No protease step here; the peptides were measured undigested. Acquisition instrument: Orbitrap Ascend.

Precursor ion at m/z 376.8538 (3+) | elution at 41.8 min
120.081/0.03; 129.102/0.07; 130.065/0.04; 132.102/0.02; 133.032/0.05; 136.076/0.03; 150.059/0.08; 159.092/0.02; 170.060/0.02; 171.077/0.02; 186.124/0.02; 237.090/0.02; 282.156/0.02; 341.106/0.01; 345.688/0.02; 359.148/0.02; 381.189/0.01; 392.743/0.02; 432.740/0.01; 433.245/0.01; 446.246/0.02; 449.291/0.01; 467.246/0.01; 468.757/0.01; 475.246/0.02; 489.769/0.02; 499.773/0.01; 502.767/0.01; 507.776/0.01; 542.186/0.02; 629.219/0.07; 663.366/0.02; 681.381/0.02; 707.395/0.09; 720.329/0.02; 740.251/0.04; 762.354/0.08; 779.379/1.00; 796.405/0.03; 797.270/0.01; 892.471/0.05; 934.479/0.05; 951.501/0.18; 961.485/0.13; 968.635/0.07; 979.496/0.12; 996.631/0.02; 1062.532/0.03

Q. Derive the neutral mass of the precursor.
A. Taking the proton mass 1.00728 off the m/z and then multiplying by 3 gives 1127.540 Da.

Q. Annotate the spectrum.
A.
- y1, 150.059
- y2, 237.090
- b4²⁺, 282.156
- b6, 779.379
- b7, 892.471
- b8, 979.496
- b6-NH3, 762.354
- b6-H2O²⁺, 381.189
- b8-H2O, 961.485
- a8, 951.501
- Imm-Y, 136.076

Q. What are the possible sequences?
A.
#1 RSYRTDISM [98%]

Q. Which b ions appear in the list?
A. b4, b6, b7 and b8.

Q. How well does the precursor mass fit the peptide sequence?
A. The expected m/z is 376.8537, making the error +0.2 ppm.

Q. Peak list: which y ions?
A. y1 and y2.